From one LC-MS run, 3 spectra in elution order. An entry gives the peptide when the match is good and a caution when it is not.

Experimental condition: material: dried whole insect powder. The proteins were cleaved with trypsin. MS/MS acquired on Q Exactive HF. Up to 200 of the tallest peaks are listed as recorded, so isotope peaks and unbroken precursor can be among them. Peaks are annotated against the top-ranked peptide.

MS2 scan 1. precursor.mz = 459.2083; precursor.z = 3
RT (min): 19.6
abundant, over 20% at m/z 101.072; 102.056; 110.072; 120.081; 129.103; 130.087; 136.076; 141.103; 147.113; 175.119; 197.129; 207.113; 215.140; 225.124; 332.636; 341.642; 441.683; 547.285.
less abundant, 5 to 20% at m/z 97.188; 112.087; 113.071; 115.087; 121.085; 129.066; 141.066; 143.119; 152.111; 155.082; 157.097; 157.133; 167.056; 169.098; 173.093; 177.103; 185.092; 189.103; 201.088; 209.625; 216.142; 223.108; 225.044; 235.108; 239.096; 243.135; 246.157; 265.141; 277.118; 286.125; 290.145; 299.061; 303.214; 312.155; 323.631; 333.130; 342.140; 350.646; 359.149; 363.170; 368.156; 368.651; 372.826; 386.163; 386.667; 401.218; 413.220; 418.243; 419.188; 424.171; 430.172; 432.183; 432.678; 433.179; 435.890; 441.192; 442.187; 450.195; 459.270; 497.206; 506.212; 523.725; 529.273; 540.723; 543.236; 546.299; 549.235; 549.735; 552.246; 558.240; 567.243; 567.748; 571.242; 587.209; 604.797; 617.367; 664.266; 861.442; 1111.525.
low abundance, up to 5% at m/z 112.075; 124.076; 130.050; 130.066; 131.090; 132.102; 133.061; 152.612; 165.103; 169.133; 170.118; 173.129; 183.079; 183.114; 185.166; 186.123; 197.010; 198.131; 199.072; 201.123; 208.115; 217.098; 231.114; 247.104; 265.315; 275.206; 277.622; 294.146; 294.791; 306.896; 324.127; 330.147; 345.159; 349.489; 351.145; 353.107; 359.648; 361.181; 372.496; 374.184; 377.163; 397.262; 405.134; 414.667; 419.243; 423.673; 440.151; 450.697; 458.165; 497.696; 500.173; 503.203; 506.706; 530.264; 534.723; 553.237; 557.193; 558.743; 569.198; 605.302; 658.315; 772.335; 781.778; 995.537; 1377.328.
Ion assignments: 120.081 immonium F; 215.140 a2; 129.103 y1-H2O; 102.056 a1; 147.113 y1; 101.072 immonium Q; 441.683 y7-NH3++; 225.124 b2-H2O; 341.642 y5-H2O++; 130.087 y1-NH3; 418.243 y3; 303.214 y2; 152.111 y2++; 350.646 y5++; 286.125 y4++; 277.118 y4-H2O++; 558.240 y9-H2O++; 567.243 y9++; 441.192 y7-H2O++; 571.242 y4; 442.187 y7-NH3++ iso1; 342.140 y5-H2O++ iso1; 386.163 y6++; 312.155 b3-H2O; 209.625 y3++; 523.725 y8++; 121.085 immonium F iso1; 112.087 immonium R-NH3; 401.218 y3-NH3; 216.142 a2 iso1; 567.748 y9++ iso1; 243.135 b2; 450.195 y7++; 386.667 y6++ iso1; 363.170 int. SFQ; 553.237 y4-H2O; 419.243 y3 iso1; 658.315 b6-H2O; 349.489 y8+++; 345.159 int. SFQ-H2O; 450.697 y7++ iso1; 277.622 y4-H2O++ iso1; 558.743 y9-H2O++ iso1; 377.163 y6-H2O++; 351.145 y5++ iso1; 152.612 y2++ iso1; 131.090 y1-NH3 iso1
Proposed peptide: ELSFQAEEDRK plus an aluminium ion in place of three protons (+23.958 Da), site not determined (0.90)

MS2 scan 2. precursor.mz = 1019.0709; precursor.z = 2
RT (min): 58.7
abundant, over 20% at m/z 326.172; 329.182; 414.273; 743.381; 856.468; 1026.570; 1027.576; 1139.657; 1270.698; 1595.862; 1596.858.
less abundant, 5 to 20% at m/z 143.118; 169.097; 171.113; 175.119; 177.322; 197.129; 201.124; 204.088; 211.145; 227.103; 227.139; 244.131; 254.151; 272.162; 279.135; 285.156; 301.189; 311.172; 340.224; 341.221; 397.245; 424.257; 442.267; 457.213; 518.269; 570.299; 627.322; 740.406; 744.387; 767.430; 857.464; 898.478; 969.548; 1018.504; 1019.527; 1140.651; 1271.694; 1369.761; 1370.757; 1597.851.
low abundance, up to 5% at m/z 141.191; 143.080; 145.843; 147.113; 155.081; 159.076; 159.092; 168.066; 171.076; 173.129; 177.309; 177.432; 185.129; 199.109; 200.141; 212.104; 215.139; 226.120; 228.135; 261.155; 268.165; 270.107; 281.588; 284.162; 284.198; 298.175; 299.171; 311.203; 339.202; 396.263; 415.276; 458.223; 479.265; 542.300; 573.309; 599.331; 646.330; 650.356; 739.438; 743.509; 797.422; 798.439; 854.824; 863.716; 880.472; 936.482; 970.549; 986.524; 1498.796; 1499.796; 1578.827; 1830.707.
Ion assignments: none made
Proposed peptide: unidentified

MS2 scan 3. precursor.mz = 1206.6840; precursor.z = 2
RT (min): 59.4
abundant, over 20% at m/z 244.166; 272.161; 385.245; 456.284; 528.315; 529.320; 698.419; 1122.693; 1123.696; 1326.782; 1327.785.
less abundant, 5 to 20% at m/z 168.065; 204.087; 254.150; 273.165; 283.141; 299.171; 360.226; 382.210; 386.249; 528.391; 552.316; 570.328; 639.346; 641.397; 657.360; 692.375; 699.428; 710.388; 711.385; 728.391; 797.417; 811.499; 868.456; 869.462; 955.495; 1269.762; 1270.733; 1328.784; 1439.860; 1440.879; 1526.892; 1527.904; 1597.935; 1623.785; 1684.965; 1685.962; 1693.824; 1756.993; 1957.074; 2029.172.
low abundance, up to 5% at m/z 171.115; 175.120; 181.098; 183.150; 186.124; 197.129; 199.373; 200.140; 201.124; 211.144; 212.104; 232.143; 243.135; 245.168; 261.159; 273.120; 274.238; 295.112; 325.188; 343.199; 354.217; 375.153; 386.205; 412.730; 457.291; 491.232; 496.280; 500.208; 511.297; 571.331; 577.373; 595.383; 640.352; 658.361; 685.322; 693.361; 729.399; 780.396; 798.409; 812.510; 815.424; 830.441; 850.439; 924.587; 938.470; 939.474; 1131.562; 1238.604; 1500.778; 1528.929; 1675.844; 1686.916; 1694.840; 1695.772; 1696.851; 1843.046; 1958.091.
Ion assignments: 528.315 y5; 272.161 b2; 244.166 a2; 385.245 b3; 1122.693 y11; 1326.782 y13; 456.284 b4; 1327.785 y13 iso1; 529.320 y5 iso1; 698.419 y7; 1123.696 y11 iso1; 811.499 y8; 657.360 b6; 710.388 b7-H2O; 1526.892 y15; 1527.904 y15 iso1; 868.456 b9-H2O; 570.328 b5; 1685.962 y17 iso1; 711.385 b7-H2O iso1; 382.210 int. PANV; 1684.965 y17; 639.346 b6-H2O; 283.141 int. PAN; 955.495 b10-H2O; 1328.784 y13 iso2; 386.249 b3 iso1; 1439.860 y14; 1597.935 y16; 869.462 b9-H2O iso1; 254.150 b2-H2O; 699.428 y7 iso1; 299.171 int. LAN; 1957.074 y20; 641.397 y6; 273.165 b2 iso1; 728.391 b7; 797.417 b8-H2O; 1269.762 y12; 360.226 y3; 552.316 b5-H2O; 245.168 a2 iso1; 658.361 b6 iso1; 1958.091 y20 iso1; 798.409 b8-NH3; 924.587 y9; 201.124 int. SI; 815.424 b8; 595.383 int. PTILGL; 1843.046 y19; 183.150 int. LP-CO; 729.399 b7 iso1; 640.352 b6-H2O iso1; 457.291 b4 iso1; 343.199 y3-NH3; 273.120 int. ANS; 571.331 b5 iso1; 171.115 int. IG; 386.205 int. LANS; 211.144 int. LP
Proposed peptide: [Carbamidomethyl]-TILANSASASIGFPTILGLPANVK (0.75)